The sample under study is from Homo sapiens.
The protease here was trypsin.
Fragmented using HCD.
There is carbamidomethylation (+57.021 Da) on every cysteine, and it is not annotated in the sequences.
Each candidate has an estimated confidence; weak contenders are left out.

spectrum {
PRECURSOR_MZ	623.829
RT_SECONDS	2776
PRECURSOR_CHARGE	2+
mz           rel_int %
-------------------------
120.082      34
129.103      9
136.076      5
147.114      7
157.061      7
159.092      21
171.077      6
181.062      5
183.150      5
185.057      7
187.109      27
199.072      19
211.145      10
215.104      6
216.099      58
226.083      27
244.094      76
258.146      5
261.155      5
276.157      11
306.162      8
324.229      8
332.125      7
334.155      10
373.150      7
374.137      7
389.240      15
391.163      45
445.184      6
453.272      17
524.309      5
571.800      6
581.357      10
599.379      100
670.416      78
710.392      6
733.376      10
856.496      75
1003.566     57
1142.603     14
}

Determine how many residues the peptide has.
It contains 10 residues.

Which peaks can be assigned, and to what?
{"599.38": "y5", "670.42": "y6", "244.09": "b2", "856.50": "y7", "216.10": "a2", "1003.57": "y8", "391.16": "b3", "120.08": "Imm-F", "226.08": "b2-H2O", "159.09": "Imm-W", "453.27": "int. PLLE", "389.24": "y3", "276.16": "y2", "211.15": "int. PL", "334.16": "int. FW", "129.10": "y1-H2O", "324.23": "int. PLL", "306.16": "int. FW-CO", "147.11": "y1", "373.15": "b3-H2O", "374.14": "b3-NH3", "183.15": "int. PL-CO", "258.15": "y2-H2O"}

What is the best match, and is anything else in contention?
NEFWAPLLEK
P(correct): 99%

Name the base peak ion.
The peak at m/z 599.379 is assigned to y5, which represents the last 5 residues (PLLEK), charge 1+.

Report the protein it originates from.
Calpain-12 (CAPN12, Q6ZSI9), residues 174 to 183.